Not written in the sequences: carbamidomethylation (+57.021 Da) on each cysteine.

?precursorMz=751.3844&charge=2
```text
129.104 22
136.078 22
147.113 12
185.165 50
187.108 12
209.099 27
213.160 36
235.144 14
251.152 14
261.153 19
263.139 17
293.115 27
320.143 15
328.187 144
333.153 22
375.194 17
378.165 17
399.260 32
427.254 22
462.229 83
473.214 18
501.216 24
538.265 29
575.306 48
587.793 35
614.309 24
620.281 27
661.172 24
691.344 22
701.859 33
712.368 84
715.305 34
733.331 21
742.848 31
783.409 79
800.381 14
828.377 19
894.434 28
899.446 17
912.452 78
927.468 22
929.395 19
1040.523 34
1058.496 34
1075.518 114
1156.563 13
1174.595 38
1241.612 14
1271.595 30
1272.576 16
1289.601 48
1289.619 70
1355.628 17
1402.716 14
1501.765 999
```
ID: VLDVYEAHLSNNK
Certainty: high
Formula: C66H104N18O22
Calculated mass: 1500.7573 Da
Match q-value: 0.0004
Measured neutral mass: 1500.754 Da
Annotated peaks: 136.078 (Y immonium), 147.113 (y1), 185.165 (a2), 213.160 (b2), 235.144 (VY-CO internal), 251.152 (HL internal), 261.153 (y2), 263.139 (VY internal), 293.115 (YE internal), 328.187 (b3), 375.194 (y3), 378.165 (DVY internal), 399.260 (a4), 427.254 (b4), 462.229 (y4), 538.265 (y9²⁺), 575.306 (y5), 587.793 (y10²⁺), 701.859 (y12²⁺), 712.368 (y6), 783.409 (y7), 894.434 (y8-H2O), 912.452 (y8), 927.468 (b8), 1040.523 (b9), 1058.496 (y9-NH3), 1075.518 (y9), 1156.563 (y10-H2O), 1174.595 (y10), 1241.612 (b11), 1271.595 (y11-H2O), 1272.576 (y11-NH3), 1289.619 (y11), 1402.716 (y12), 1501.765 (prec)

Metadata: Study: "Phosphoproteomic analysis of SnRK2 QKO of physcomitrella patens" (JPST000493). The sample: organism: Physcomitrella patens. Peptides were generated by digestion with trypsin. Tandem mass spectra were obtained on TripleTOF 5600.